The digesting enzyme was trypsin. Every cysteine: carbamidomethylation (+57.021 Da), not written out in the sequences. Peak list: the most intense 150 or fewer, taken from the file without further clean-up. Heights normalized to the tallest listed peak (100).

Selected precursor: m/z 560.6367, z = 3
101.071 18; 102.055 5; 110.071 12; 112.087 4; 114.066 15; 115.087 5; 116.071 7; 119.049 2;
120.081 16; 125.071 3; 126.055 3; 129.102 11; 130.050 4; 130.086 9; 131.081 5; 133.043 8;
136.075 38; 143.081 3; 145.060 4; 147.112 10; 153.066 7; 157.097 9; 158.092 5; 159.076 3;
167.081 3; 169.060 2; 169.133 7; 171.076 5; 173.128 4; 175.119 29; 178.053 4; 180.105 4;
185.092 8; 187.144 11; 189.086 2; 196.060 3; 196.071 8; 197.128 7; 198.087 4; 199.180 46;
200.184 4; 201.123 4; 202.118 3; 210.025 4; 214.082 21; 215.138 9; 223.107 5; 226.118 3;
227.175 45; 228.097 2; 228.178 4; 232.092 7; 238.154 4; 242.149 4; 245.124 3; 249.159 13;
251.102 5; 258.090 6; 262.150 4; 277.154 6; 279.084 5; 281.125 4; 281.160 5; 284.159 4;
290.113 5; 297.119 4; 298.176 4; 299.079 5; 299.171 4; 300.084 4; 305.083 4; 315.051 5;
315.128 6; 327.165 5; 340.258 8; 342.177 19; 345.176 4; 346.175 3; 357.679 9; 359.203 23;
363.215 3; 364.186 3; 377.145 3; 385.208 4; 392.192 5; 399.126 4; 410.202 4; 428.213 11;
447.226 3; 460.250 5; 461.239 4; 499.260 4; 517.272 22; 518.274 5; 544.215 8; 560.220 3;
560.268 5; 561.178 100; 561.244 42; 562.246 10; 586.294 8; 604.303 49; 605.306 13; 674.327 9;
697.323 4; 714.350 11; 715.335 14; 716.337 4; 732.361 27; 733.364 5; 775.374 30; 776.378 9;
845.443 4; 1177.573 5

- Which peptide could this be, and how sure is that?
  LLIYSGSTLQSGTPSR (99%)

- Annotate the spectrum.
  [(175.12, "y1+"), (262.15, "y2+"), (359.20, "y3+"), (180.11, "y3++"), (460.25, "y4+"), (517.27, "y5+"), (604.30, "y6+"), (732.36, "y7+"), (845.44, "y8+"), (1177.57, "y12+"), (227.18, "b2+"), (340.26, "b3+"), (158.09, "y1-NH3+"), (245.12, "y2-NH3+"), (342.18, "y3-NH3+"), (499.26, "y5-H2O+"), (586.29, "y6-H2O+"), (714.35, "y7-H2O+"), (715.34, "y7-NH3+"), (357.68, "y7-H2O++"), (199.18, "a2+"), (131.08, "int. GT-CO"), (145.06, "int. SG"), (157.10, "int. PS-CO"), (159.08, "int. GT"), (167.08, "int. PS-H2O"), (171.08, "int. ST-H2O"), (185.09, "int. PS"), (187.14, "int. TL-CO"), (189.09, "int. ST"), (197.13, "int. TL-H2O"), (214.08, "int. SGS-H2O"), (215.14, "int. TL"), (223.11, "int. YS-CO"), (232.09, "int. SGS"), (242.15, "int. LQ"), (249.16, "int. IY-CO"), (251.10, "int. YS"), (277.15, "int. IY"), (346.18, "int. IYS-H2O"), (364.19, "int. IYS"), (101.07, "immonium Q"), (112.09, "immonium R-NH3"), (136.08, "immonium Y"), (200.18, "a2+ isotope"), (228.18, "b2+ isotope"), (518.27, "y5+ isotope"), (605.31, "y6+ isotope"), (716.34, "y7-NH3+ isotope"), (733.36, "y7+ isotope")]

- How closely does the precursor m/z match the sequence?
  Using the theoretical m/z of 560.6369, one obtains an error of -0.4 ppm.

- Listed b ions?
  b2 and b3.